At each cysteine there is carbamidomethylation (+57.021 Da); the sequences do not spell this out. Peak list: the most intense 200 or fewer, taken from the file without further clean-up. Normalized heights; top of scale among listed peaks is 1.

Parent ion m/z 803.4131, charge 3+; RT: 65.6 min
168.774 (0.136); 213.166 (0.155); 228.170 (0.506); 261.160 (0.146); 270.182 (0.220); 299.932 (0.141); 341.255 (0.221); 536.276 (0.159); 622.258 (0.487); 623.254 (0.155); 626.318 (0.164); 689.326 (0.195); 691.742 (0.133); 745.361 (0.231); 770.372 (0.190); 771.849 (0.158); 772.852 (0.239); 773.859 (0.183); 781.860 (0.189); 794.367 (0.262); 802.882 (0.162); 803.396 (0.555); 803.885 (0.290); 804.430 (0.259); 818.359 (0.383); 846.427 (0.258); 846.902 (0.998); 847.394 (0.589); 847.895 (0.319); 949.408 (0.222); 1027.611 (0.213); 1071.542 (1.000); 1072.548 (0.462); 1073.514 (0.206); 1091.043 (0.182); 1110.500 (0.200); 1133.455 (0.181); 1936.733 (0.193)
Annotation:
- 846.427: y8
- 1071.542: y11
- 536.276: y11 2+
- 846.902: y18 2+
- 228.170: b2
- 341.255: b3
- 261.160: internal IF
- 1072.548: y11 iso1
Candidate peptides:
  VKIFIDPGHGGTDPGATGNGLQEK: 60%
  something unlisted: 40%

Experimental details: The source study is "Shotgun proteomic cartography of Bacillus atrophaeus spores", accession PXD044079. Sampled organism(s): Bacillus atrophaeus ATCC 9372. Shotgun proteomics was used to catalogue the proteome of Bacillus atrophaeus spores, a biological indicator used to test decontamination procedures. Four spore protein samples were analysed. Conditions of this sample: strain: ATCC 9372; material: spores; extract: SDS-PAGE single band, trypsin digest. Protein digestion was performed with trypsin. Measured on Q Exactive HF.